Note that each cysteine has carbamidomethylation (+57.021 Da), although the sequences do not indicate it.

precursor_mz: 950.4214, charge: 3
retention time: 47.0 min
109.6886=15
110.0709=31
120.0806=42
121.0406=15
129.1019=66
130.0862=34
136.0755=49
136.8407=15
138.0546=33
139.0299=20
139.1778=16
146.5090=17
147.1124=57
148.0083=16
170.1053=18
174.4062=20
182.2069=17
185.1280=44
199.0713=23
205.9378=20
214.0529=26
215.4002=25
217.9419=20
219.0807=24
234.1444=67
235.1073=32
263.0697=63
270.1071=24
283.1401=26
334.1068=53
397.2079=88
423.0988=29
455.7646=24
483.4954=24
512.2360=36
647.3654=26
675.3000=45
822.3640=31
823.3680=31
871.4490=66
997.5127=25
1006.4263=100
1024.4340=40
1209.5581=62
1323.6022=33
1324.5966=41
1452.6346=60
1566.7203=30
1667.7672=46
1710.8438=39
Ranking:
#1 IAM(ox)DCAASEFATLENGKW(ox)FYDYSK (about even, 40%)
Ion assignments: 147.1124 y1+; 234.1444 y2+; 397.2079 y3+; 512.2360 y4+; 675.3000 y5+; 822.3640 y6+; 1024.4340 y7+; 1209.5581 y9+; 1323.6022 y10+; 1452.6346 y11+; 185.1280 b2+; 129.1019 y1-H2O+; 130.0862 y1-NH3+; 1006.4263 y7-H2O+; 219.0807 AM(ox) internal; 263.0697 M(ox)D internal; 334.1068 AM(ox)D internal; 423.0988 M(ox)DC internal; 120.0806 immonium F; 136.0755 immonium Y; 823.3680 y6+ M+1; 1324.5966 y10+ M+1

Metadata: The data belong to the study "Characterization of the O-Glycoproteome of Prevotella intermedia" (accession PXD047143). The sample analysed here came from Prevotella intermedia ATCC 25611 = DSM 20706. Sample details: strain: ATCC 25611. The protease used was trypsin. MS/MS acquired on Orbitrap Fusion Lumos.